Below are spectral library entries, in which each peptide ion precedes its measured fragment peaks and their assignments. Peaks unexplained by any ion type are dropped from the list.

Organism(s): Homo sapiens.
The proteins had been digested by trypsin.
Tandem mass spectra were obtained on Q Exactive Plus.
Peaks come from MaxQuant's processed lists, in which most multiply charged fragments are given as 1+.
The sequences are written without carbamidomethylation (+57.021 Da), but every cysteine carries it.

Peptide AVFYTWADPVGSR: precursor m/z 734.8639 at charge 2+
* [120.081, 64] = immonium F
* [136.076, 20] = immonium Y
* [143.118, 23] = a2+
* [158.092, 13] = y1-NH3+
* [159.091, 6] = immonium W
* [171.113, 31] = b2+
* [175.119, 7] = y1+
* [283.145, 22] = internal FY-CO
* [288.134, 3] = internal TW
* [311.139, 8] = internal FY
* [318.180, 49] = b3+
* [394.174, 4] = internal FYT-H2O
* [412.184, 11] = internal FYT
* [453.247, 9] = a4+
* [481.243, 6] = b4+
* [515.294, 100] = y5+
* [564.283, 4] = b5-H2O+
* [630.321, 38] = y6+
* [640.802, 7] = y11-H2O++
* [701.356, 64] = y7+
* [725.859, 4] = p-H2O++
* [750.352, 4] = b6-H2O+
* [887.438, 79] = y8+
* [988.483, 92] = y9+
* [1151.546, 41] = y10+
Certainty: near certain, 99%

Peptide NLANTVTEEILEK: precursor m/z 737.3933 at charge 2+
* [129.102, 3] = y1-H2O+
* [130.087, 4] = y1-NH3+
* [147.113, 6] = y1+
* [157.133, 14] = internal LA-CO
* [185.128, 11] = internal LA
* [200.139, 100] = a2+
* [211.108, 3] = b2-NH3+
* [216.098, 3] = internal NT
* [228.134, 71] = b2+
* [258.144, 3] = y2-H2O+
* [299.172, 50] = b3+
* [389.240, 11] = y3+
* [413.212, 3] = b4+
* [502.325, 5] = y4+
* [522.286, 3] = y9-H2O++
* [631.360, 4] = y5+
* [861.454, 52] = y7+
* [960.527, 22] = y8+
* [1061.576, 16] = y9+
* [1158.592, 5] = y10-NH3+
* [1175.615, 38] = y10+
* [1246.654, 75] = y11+
Certainty: near certain, 99%

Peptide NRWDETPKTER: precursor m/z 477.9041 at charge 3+
* [102.055, 8] = immonium E
* [175.119, 9] = y1+
* [267.156, 2] = y4++
* [271.151, 3] = b2+
* [306.677, 2] = y5-H2O++
* [351.153, 2] = b5++
* [405.210, 22] = y3+
* [457.230, 3] = b3+
* [533.306, 15] = y4+
* [572.258, 42] = b4+
* [581.279, 3] = y9++
* [630.358, 100] = y5+
* [673.302, 2] = a5+
* [701.298, 32] = b5+
* [731.404, 17] = y6+
* [774.352, 3] = a6+
* [784.332, 6] = b6-H2O+
* [802.349, 25] = b6+
* [842.435, 16] = y7-H2O+
* [860.448, 14] = y7+
Certainty: near certain, 99%